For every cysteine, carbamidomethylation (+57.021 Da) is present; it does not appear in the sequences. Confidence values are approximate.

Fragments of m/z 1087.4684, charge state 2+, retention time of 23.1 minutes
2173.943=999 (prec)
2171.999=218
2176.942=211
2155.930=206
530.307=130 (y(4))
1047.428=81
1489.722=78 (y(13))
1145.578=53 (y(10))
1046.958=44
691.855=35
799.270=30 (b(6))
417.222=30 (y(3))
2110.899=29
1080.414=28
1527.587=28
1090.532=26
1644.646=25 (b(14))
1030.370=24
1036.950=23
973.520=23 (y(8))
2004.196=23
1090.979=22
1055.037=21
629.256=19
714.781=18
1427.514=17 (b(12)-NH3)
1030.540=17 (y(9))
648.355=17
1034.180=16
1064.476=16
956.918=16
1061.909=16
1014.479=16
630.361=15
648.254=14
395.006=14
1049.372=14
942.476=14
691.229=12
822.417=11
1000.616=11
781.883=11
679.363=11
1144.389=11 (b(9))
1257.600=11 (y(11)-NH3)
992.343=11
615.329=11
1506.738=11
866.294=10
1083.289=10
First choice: VYCDM(+15.99)NTEN(+0.98)GGWTVIQNR (confidence 90%)
Formula: C90H136N26O33S2
Calculated mass: 2172.9205 Da
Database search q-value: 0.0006
From protein: Fibrinogen beta chain (FGB, P02675)
Taxon: Homo sapiens
Residues the ladder does not order: V1-M5, T7-E8, G11-V14, Q16-R18

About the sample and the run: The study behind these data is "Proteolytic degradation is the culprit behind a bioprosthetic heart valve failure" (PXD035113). Biological source: Homo sapiens. Enzymatic digestion was performed using trypsin. Instrument for these spectra: maXis.